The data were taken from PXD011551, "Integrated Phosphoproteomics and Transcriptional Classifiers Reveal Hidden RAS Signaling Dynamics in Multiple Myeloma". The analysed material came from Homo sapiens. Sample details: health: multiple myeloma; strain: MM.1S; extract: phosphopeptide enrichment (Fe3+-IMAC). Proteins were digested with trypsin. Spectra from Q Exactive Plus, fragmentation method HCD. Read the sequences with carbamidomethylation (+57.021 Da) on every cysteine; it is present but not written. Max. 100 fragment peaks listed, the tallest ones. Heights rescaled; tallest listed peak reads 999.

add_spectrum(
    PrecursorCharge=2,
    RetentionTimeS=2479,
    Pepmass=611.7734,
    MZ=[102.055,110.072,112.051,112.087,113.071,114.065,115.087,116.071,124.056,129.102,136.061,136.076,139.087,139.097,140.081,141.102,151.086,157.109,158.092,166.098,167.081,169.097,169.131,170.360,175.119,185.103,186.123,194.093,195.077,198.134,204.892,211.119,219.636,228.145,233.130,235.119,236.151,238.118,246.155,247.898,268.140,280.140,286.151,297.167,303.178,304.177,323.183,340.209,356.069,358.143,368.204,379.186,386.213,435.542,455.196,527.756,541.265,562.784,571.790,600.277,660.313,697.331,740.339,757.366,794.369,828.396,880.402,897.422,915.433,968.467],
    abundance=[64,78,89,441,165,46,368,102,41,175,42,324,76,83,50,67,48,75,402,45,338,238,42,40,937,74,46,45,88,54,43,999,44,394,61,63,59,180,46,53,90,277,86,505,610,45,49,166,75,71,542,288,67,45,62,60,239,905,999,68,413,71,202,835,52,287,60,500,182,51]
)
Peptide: ARS[Phospho]APPMEGAR
Match confidence: high, 99%
Modifications: phosphorylation on S3
Elemental formula: C46H80N17O18PS
Monoisotopic mass: 1221.5326 Da
Precursor error: -0.3 ppm
Backbone bonds with an ion: 7 of 10
Protein match: Prostate tumor-overexpressed gene 1 protein (PTOV1, Q86YD1)
Organism: Homo sapiens
Residues whose order the peaks leave open: A1-R2, P6-E8
Ion assignments: y1 = 175.119, y2 = 246.155, y3 = 303.178, y6 = 660.313, y7 = 757.366, y7^2 = 379.186, y8 = 828.396, b2 = 228.145, y1-H2O = 157.109, y1-NH3 = 158.092, y3-NH3 = 286.151, y7-NH3 = 740.339, y9-H3PO4 = 897.422, b2-NH3 = 211.119, b3-H3PO4 = 297.167, b4-H3PO4 = 368.204, b5-H3PO4^2 = 233.130, precursor-H3PO4^2 = 562.784, AP-CO internal = 141.102, AP internal = 169.097, PME internal = 358.143, PPME internal = 455.196, imm(E) = 102.055, imm(R-NH3) = 112.087